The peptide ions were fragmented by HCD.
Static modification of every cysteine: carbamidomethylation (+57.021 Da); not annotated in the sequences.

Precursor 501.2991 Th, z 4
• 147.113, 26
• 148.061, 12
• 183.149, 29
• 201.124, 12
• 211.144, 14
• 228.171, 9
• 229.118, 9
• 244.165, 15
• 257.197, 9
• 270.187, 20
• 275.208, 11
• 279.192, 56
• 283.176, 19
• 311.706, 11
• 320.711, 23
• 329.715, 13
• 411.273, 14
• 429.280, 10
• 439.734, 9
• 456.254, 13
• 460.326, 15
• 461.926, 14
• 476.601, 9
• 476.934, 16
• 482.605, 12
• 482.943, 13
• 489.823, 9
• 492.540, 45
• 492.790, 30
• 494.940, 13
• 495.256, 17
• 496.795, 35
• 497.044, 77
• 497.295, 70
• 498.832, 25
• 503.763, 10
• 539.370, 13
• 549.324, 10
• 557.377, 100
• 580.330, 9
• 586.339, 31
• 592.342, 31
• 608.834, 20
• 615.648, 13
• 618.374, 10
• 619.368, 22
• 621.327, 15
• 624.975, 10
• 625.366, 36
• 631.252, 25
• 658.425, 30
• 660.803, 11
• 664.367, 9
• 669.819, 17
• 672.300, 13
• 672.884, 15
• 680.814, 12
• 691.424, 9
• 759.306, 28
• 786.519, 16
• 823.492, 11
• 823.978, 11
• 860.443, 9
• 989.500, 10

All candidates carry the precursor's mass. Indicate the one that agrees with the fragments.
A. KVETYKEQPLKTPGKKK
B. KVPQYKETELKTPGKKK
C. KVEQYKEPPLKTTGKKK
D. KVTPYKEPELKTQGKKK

A
Matched b and y ion counts: 22 for A, 15 for B, 9 for C and 7 for D.

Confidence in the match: secure
Fragment annotation: 147.11 y1, 201.12 int(VE-CO), 211.14 b2-NH3, 228.17 b2, 229.12 int(VE), 257.20 y2-H2O, 275.21 y2, 279.19 y5²⁺, 283.18 int(PGK), 320.71 y6-H2O²⁺, 329.72 y6²⁺, 411.27 int(PGKK), 439.73 b7²⁺, 460.33 y4, 482.61 b12³⁺, 482.94 b12³⁺+i, 489.82 y9-H2O²⁺, 495.26 b8-NH3²⁺, 496.80 precursor-H2O⁴⁺, 497.04 precursor-NH3⁴⁺, 497.30 precursor-NH3⁴⁺+i, 498.83 y9²⁺, 503.76 b8²⁺, 549.32 y14³⁺, 557.38 y5, 592.34 y15³⁺, 608.83 b10²⁺, 618.37 y11-H2O²⁺, 619.37 b16³⁺, 621.33 b5, 625.37 y16³⁺, 658.43 y6, 664.37 b11-NH3²⁺, 672.88 b11²⁺, 691.42 y12²⁺, 786.52 y7, 823.49 y14²⁺, 860.44 b7-H2O, 989.50 b8-NH3